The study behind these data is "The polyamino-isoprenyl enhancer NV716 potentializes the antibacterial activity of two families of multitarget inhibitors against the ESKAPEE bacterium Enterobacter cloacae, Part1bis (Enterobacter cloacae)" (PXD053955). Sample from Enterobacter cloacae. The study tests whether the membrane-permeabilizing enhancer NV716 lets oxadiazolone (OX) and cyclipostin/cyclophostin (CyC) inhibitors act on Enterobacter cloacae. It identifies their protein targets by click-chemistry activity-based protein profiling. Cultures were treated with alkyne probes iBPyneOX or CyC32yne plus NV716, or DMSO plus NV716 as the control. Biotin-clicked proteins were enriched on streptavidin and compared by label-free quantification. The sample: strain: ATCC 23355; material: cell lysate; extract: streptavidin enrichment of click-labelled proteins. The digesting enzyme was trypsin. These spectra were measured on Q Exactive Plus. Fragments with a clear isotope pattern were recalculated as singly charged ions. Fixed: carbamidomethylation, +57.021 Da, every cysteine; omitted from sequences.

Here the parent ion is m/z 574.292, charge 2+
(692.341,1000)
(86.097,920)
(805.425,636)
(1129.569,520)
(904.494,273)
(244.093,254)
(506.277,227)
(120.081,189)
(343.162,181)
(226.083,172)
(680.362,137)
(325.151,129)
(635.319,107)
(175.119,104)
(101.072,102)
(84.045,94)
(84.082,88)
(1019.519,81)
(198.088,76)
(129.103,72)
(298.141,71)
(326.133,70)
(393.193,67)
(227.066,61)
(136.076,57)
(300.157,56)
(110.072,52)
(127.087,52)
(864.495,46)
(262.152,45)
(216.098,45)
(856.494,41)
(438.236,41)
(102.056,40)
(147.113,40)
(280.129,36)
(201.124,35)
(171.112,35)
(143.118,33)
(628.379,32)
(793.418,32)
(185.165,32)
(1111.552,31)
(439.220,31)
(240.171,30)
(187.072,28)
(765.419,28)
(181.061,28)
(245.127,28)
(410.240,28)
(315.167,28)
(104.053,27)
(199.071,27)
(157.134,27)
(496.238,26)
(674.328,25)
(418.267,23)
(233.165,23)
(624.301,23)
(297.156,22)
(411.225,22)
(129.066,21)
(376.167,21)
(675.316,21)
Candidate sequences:
1. QDVLGELMSR, probability 0.99
PTMs: none
Formula: C47H82N14O17S
Theoretical neutral mass: 1146.5703 Da
Intensity explained: 72%
Cleavages seen: 9 of 9
Order not shown by the fragments: none
Fragment annotation: 84.045 (imm. E-H2O) | 86.097 (imm. L/I) | 101.072 (a1) | 102.056 (imm. E) | 104.053 (imm. M) | 143.118 (LG-CO internal) | 171.112 (LG internal) | 175.119 (y1) | 187.072 (GE internal) | 216.098 (a2) | 226.083 (b2-H2O) | 227.066 (b2-NH3) | 244.093 (b2) | 245.127 (y2-NH3) | 262.152 (y2) | 300.157 (LGE internal) | 315.167 (a3) | 325.151 (b3-H2O) | 326.133 (b3-NH3) | 343.162 (b3) | 376.167 (y3-NH3) | 393.193 (y3) | 438.236 (b4-H2O) | 439.220 (b4-NH3) | 496.238 (b5-NH3) | 506.277 (y4) | 624.301 (b6-H2O) | 635.319 (y5) | 674.328 (y6-H2O) | 675.316 (y6-NH3) | 692.341 (y6) | 805.425 (y7) | 904.494 (y8) | 1019.519 (y9)